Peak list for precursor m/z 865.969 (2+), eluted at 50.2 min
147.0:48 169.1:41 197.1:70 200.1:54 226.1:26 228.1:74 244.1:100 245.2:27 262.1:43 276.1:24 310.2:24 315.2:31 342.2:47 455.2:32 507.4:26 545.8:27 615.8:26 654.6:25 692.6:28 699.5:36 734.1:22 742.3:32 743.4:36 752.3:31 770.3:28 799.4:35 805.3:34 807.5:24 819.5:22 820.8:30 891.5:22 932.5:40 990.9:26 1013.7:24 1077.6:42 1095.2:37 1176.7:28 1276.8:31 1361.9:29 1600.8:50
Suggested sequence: NINITDKLFDEIAPK
Probability: 99%
PTMs: none
Matched intensity: 40%
Bond coverage: 8 of 14
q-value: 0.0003
Protein's organism: Ruminiclostridium cellulolyticum
Measured neutral mass: 1729.923 Da
Stretches of unproven order: N1-I2, T5-K7, F9-I12
Fragment matches:
- 147.0: y1+
- 200.1: a2+
- 226.1: y2-H2O+
- 228.1: b2+
- 244.1: y2+
- 315.2: y3+
- 342.2: b3+
- 455.2: b4+
- 752.3: y13++
- 799.4: b7+
- 819.5: y7+
- 932.5: y8+
- 1276.8: y11+

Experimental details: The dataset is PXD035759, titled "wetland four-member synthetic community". Digest: trypsin. For these measurements the instrument was LTQ Orbitrap Elite and fragmentation was done by HCD. Fragment m/z values are accurate only to about 0.5.